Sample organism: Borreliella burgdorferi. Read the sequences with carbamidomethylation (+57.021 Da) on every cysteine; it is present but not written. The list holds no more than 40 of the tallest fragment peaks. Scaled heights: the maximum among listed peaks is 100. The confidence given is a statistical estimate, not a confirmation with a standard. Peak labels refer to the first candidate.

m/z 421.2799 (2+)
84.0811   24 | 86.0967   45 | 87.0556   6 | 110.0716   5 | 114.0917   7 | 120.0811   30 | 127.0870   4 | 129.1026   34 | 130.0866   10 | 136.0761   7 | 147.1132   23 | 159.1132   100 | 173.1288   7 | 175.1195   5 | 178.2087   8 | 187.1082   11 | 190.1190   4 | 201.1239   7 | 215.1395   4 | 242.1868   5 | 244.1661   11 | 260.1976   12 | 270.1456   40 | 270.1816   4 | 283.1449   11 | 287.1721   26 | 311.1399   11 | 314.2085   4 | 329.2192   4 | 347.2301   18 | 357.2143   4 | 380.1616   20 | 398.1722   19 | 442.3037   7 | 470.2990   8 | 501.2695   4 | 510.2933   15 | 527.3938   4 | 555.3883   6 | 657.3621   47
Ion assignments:
147.1132: y1 +K
244.1661: y2 +P
242.1868: b2 +IK
357.2143: b3 +N[Deamidated]
470.2990: b4 +I
129.1026: y1-H2O
130.0866: y1-NH3
329.2192: a3
442.3037: a4
84.0811: imm K-NH3
86.0967: imm L/I
Plausible peptides:
  IKN[Deamidated]IKPK (confidence 99%)
Elemental formula: C39H72N10O10 | Calculated mass: 840.5433 Da | Mass error: +2.3 ppm | Backbone bonds with an ion: 5 of 6 | Measured neutral mass: 840.545 Da | Residues the ladder does not order: I1-K2